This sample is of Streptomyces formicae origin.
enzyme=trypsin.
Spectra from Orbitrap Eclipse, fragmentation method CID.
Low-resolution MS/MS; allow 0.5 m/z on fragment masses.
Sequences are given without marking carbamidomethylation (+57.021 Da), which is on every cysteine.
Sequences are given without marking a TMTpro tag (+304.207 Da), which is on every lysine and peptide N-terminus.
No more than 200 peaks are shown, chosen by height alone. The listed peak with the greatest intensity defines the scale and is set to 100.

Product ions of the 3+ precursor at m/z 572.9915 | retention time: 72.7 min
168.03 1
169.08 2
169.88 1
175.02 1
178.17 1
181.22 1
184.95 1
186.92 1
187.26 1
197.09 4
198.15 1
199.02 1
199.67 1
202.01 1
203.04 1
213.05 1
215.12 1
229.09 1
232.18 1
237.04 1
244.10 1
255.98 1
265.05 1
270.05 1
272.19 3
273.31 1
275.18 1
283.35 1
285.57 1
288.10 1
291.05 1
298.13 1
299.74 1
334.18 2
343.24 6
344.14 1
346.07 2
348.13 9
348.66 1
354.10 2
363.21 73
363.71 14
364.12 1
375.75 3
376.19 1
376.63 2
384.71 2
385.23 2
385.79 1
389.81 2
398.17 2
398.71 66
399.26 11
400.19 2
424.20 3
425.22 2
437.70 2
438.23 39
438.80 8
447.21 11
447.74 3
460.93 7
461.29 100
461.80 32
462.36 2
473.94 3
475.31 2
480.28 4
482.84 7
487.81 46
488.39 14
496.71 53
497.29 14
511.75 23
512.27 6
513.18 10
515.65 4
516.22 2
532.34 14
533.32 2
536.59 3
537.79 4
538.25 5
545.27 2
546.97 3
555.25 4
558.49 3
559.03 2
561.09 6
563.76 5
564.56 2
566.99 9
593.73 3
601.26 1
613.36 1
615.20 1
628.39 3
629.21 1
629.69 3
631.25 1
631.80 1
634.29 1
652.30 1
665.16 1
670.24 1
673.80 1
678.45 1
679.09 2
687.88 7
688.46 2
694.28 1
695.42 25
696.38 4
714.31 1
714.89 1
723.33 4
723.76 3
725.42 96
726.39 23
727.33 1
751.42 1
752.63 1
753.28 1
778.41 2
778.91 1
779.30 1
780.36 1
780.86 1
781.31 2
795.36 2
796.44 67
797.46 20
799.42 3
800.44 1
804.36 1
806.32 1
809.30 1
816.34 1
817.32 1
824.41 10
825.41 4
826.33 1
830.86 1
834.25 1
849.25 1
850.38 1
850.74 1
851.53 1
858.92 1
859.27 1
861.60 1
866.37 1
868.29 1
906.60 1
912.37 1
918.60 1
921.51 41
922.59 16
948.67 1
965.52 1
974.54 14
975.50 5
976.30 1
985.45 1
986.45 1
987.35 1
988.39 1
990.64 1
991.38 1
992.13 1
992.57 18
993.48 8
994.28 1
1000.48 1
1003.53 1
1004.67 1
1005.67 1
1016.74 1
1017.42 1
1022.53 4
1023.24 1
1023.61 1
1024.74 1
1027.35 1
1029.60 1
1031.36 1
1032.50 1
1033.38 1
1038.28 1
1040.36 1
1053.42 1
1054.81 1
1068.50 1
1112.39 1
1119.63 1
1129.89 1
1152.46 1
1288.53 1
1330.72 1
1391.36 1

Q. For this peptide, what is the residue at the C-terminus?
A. R (arginine).

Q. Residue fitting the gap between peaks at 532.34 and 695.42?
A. The residue matching the gap of 163.08 is tyrosine (Y), residue mass 163.06.

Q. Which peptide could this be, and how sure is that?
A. NLYTPVPDGLAPR
Match confidence: confident, 99%

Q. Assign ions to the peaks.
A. y2 272.19 | y3 343.24 | b3++ 348.13 | y7++ 363.21 | b4++ 398.71 | y4-H2O 438.23 | b5++ 447.21 | y9++ 461.29 | b6-H2O++ 487.81 | b6++ 496.71 | y10++ 511.75 | y5 513.18 | b2 532.34 | b2 isotope 533.32 | precursor-H2O+++ 566.99 | y6 628.39 | y6 isotope 629.21 | b10++ 687.88 | b3 695.42 | b3 isotope 696.38 | b11++ 723.33 | y7 725.42 | y7 isotope 726.39 | b4-H2O 778.41 | b4 796.44 | b4 isotope 797.46 | y8 824.41 | y8 isotope 825.41 | y9 921.51 | y9 isotope 922.59 | b6-H2O 974.54 | b6 992.57 | b6 isotope 993.48 | y10 1022.53

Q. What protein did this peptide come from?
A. Myo-inositol 2-dehydrogenase (KY5_0161c, A0A291Q0G0), residues 136 to 148.

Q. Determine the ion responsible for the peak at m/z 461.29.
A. m/z 461.29 represents y9++, namely the last 9 residues (PVPDGLAPR), charge 2+.

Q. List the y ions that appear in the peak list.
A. y2, y3, y5, y6, y7, y8, y9 and y10.